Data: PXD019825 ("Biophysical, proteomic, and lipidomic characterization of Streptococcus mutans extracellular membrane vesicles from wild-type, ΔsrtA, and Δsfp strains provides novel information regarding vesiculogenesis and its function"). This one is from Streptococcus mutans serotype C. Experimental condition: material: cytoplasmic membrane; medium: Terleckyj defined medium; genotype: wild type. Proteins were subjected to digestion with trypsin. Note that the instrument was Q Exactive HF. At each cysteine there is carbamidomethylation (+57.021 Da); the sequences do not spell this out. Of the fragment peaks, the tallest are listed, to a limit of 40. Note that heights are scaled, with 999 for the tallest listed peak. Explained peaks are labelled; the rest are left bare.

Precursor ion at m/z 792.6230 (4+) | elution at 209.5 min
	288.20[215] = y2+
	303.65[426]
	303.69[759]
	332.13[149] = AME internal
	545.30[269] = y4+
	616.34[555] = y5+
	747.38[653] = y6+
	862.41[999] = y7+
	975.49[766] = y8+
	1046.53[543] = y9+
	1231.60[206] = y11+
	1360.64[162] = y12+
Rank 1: MDTYSLYAIYAAMEAIENAALDMAQEIR
Certainty: highly likely, 90%
Modified residues: none
Elemental formula: C138H215N33O46S3
Calculated mass: 3166.4661 Da
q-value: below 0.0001